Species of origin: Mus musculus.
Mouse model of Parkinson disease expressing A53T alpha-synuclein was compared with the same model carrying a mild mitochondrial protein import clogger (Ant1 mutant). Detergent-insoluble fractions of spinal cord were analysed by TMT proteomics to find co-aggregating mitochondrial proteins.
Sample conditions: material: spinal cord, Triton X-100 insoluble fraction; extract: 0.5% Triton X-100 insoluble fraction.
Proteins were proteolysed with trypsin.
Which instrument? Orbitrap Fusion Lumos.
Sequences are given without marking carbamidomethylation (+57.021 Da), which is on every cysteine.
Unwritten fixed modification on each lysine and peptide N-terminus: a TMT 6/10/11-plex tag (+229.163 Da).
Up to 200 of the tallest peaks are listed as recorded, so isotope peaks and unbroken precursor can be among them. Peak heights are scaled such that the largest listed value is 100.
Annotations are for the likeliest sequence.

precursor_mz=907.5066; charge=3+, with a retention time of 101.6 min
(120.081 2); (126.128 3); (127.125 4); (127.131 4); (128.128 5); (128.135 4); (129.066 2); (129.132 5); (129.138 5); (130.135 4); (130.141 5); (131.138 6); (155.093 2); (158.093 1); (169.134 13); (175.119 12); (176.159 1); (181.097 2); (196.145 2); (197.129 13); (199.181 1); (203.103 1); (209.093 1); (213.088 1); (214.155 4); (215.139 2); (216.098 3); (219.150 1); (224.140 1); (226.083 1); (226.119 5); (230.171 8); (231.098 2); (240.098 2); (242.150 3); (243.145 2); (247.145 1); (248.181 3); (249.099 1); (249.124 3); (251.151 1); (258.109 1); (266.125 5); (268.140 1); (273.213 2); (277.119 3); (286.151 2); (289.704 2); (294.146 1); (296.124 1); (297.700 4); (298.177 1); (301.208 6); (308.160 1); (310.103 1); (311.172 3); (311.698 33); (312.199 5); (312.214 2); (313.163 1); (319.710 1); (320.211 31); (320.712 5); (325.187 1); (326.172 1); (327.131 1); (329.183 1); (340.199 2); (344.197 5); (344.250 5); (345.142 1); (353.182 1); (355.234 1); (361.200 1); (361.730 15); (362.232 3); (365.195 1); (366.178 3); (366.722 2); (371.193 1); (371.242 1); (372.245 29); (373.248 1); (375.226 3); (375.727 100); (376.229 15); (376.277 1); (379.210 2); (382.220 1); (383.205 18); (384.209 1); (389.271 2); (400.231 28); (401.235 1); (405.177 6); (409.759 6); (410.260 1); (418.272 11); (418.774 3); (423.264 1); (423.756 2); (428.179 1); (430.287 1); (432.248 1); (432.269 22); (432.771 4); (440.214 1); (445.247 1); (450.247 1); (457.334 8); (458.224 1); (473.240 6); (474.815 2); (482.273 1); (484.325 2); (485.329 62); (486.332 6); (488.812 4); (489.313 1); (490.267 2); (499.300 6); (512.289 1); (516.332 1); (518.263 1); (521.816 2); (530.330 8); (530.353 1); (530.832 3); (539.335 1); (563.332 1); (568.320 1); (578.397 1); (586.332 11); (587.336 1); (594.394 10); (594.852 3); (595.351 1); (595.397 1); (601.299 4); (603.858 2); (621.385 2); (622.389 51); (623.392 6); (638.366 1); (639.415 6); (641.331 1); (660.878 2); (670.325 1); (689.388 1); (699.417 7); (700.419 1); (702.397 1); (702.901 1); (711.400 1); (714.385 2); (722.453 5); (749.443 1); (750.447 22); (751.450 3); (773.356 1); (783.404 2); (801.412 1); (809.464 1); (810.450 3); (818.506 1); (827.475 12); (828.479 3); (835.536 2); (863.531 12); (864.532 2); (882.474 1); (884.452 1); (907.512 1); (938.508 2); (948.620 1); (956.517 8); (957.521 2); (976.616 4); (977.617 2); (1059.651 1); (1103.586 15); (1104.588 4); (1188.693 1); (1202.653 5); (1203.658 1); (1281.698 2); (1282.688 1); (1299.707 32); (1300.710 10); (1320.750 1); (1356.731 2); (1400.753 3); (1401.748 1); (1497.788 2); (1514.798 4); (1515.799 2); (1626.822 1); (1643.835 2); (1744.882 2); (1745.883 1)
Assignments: y1 (175.119), y3 (400.231), y4 (499.300), y5 (586.332), y6 (699.417), y7 (827.475), y8 (956.517), y9 (1103.586), y10 (1202.653), y11 (1299.707), y12 (1400.753), y13 (1514.798), y14 (1643.835), y15 (1744.882), b1 (301.208), b2 (372.245), b3 (485.329), b4 (622.389), b4++ (311.698), b5 (750.447), b5++ (375.727), b6 (863.531), b6++ (432.269), b7 (976.616), b7++ (488.812), b8++ (539.335), b9++ (603.858), b10 (1320.750), b10++ (660.878), b11++ (711.400), b13++ (809.464), y1-NH3 (158.093), y2-NH3 (286.151), y3-H2O (382.220), y3-NH3 (383.205), y4-NH3 (482.273), y5-H2O (568.320), y7-NH3 (810.450), y8-H2O (938.508), y11-H2O (1281.698), y14-NH3 (1626.822), b5-H2O++ (366.722), b6-H2O++ (423.264), b6-NH3++ (423.756), b8-H2O (1059.651), b8-H2O++ (530.330), b9-H2O (1188.693), b9-H2O++ (594.852), b11-H2O++ (702.397), a1 (273.213), a2 (344.250), a3 (457.334), a4 (594.394), a5 (722.453), a6 (835.536), a7 (948.620), int. PV-CO (169.134), int. PV (197.129), int. TE-CO (203.103), int. TE-H2O (213.088), int. QI-CO (214.155), int. LT (215.139), int. NT (216.098), int. VF-CO (219.150), int. PQ (226.119), int. TE (231.098), int. EQ-H2O (240.098), int. QI (242.150), int. VF (247.145), int. FE-CO (249.124), int. IH (251.151), int. EQ (258.109), int. HQ (266.125), int. FE (277.119), int. TPV (298.177), int. QLS-H2O (311.172), int. VPQ (325.187), int. TEN-H2O (327.131), int. QLS (329.183), int. PVF (344.197), int. TEN (345.142), int. EQL-H2O (353.182), int. QIL (355.234), int. EQL (371.193), int. IHQ (379.210), int. FEQ (405.177), int. TPVF (445.247), int. AIHQ (450.247), int. LTEN (458.224), int. PVFE (473.240), int. FEQL (518.263), int. PVFEQ (601.299), int. PVFEQL (714.385), imm(F) (120.081), whole tag (230.171), tag reporter (126.128), tag reporter (127.125), tag reporter (127.131), tag reporter (128.128), tag reporter (128.135), tag reporter (129.132), tag reporter (129.138), tag reporter (130.135), tag reporter (130.141), tag reporter (131.138), b4++ isotope (312.199), b2 isotope (373.248), b5++ isotope (376.229), y3-NH3 isotope (384.209), y3 isotope (401.235), b6++ isotope (432.771), b3 isotope (486.332), b7++ isotope (489.313), b8-H2O++ isotope (530.832), y5 isotope (587.336), b9-H2O++ isotope (595.351), a4 isotope (595.397), b4 isotope (623.392), y6 isotope (700.419), b11-H2O++ isotope (702.901), b5 isotope (751.450), y7 isotope (828.479), b6 isotope (864.532), y8 isotope (957.521), b7 isotope (977.617), y9 isotope (1104.588), y10 isotope (1203.658), y11 isotope (1300.710), y12 isotope (1401.748), y13 isotope (1515.799), y15 isotope (1745.883)
Hits: {"AAIHQILTENTPVFEQLSVPQR": "99%"}
Mods: only the fixed ones
Chemical formula: C119[13C]4H199N32[15N]O36
Error: +4.4 ppm
Matched intensity: 83%
Backbone bonds with an ion: 20 of 21
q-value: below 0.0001
Residues whose order the peaks leave open: P20-Q21